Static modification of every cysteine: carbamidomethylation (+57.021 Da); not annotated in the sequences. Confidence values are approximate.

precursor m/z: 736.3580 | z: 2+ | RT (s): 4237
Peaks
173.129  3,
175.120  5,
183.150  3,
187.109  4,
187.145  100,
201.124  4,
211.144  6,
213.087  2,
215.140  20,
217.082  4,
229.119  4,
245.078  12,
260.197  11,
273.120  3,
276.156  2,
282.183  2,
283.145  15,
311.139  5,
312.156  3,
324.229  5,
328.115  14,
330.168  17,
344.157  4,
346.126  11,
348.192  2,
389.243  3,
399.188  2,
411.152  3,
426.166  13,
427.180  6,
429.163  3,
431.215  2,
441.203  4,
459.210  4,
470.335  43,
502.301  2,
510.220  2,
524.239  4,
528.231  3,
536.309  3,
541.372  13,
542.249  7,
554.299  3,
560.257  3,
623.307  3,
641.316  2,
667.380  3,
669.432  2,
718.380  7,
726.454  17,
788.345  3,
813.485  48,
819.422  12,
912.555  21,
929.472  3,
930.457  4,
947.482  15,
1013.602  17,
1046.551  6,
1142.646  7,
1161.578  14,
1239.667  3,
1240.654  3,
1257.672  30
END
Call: YFDVQTSEVVER (almost certain, 99%)
Formula: C65H98N16O23; Monoisotopic mass: 1470.6991 Da; Intensity explained: 17%; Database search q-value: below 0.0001; Species: Bombyx mori; Observed mass: 1470.701 Da; Residues the ladder does not order: Y1-F2, S7-E8, V9-E11
Ion assignments: 175.120 = y1; 283.145 = a2; 311.139 = b2; 426.166 = b3; 502.301 = y4; 718.380 = y6; 819.422 = y7; 929.472 = y8-H2O; 930.457 = y8-NH3; 947.482 = y8; 1046.551 = y9; 1161.578 = y10
Further peaks fit a co-eluting peptide: TIDETVSGQAPILK (2+), giving 215.140 = b2; 260.197 = y2; 330.168 = b3; 459.210 = b4; 470.335 = y4; 541.372 = y5; 560.257 = b5; 669.432 = y6; 726.454 = y7; 813.485 = y8; 912.555 = y9; 1013.602 = y10; 1142.646 = y11; 1257.672 = y12

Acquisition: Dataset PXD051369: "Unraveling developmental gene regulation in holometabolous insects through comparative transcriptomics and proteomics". The sample comes from Bombyx mori. Conditions of this sample: material: whole animal; time: pupa, day 3 post-pupation; stage: pupa. Digestion was done with trypsin. Which instrument and fragmentation? Orbitrap Exploris 480 and HCD.